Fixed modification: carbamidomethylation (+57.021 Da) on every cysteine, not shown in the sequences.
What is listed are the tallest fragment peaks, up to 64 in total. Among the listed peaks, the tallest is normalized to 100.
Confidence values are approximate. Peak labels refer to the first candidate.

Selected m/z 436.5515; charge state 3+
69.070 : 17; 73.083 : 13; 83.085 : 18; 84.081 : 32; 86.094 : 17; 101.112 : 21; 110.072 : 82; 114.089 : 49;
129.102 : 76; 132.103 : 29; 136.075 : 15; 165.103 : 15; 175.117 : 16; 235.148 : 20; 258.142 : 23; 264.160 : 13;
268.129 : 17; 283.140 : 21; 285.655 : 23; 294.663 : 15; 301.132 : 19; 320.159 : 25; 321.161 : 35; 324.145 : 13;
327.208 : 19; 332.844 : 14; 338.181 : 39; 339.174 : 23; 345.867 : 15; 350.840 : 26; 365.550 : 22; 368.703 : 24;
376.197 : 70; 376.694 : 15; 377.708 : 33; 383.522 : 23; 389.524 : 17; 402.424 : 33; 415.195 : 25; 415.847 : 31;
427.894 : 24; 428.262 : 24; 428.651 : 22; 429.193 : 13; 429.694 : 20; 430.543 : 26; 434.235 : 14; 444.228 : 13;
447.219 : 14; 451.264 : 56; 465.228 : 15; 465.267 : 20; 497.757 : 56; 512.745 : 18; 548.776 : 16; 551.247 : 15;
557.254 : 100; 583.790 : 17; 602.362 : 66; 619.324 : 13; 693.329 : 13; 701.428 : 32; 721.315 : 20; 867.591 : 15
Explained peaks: 175.117 -> y1 +R; 338.181 -> y2 +Y; 451.264 -> y3 +L; 294.663 -> y4^2 +H; 376.197 -> y5^2 +Y; 497.757 -> y7^2 +KD; 583.790 -> y9^2 +GD; 389.524 -> y9^3; 557.254 -> b5; 429.193 -> b7^2 +YH; 321.161 -> y2-NH3; 434.235 -> y3-NH3; 430.543 -> parent-H2O^3; 84.081 -> imm K-NH3; 86.094 -> imm L/I; 110.072 -> imm H; 136.075 -> imm Y
Possible sequences:
1. [+27.9949]-LGDKDYHLYR (high)
Molecular formula: C59H86N16O18; Precursor mass error: +1.6 ppm; Explained intensity: 36%; Source protein: Protein groES (L484_013551, W9R2W1); Residues: 78-87; Order not fixed by the main ion series: G2-D3, K4-D5

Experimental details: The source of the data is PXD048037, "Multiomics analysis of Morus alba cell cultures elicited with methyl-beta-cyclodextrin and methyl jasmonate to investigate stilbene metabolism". Organism: Morus alba. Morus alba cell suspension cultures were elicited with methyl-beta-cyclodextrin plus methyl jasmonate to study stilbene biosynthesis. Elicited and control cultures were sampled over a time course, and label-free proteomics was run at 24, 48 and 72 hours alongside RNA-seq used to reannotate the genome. Sample details: material: suspension culture cells; extract: total protein, phenol extraction, tryptic digest; time: 24 h. Digest: trypsin. Setup: 6550 iFunnel Q-TOF LC/MS, CID.